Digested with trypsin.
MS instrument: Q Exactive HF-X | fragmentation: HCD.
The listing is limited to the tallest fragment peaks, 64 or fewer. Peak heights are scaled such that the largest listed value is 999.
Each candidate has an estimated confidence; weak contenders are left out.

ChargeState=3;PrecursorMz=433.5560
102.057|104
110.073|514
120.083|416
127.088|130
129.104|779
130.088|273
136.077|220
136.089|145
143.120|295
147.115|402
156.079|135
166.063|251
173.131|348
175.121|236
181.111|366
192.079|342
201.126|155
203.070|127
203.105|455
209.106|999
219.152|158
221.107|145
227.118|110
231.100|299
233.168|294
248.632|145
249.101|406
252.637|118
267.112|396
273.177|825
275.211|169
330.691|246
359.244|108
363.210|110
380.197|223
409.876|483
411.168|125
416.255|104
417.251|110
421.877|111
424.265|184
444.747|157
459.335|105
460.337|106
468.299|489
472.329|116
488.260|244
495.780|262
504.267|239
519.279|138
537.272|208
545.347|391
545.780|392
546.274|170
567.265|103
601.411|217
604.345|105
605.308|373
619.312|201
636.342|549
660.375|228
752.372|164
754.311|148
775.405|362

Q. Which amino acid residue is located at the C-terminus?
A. Lysine, i.e. K.

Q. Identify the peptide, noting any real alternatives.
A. {"AHN(deam)SLDDLREK": "very strong, 98%"}

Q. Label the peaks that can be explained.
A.
- 209.11: b(2)
- 273.18: y(4)(2+)
- 129.10: y(1)-H2O
- 110.07: imm H
- 409.88: y(10)(3+)
- 147.12: y(1)
- 545.78: y(9)(2+)
- 545.35: y(4)
- 605.31: y(10)-H2O(2+)
- 181.11: a(2)
- 775.41: y(6)
- 130.09: y(1)-NH3
- 330.69: y(5)(2+)
- 488.26: y(8)(2+)
- 660.38: y(5)
- 444.75: y(7)(2+)
- 754.31: b(7)
- 411.17: b(4)
- 102.06: imm E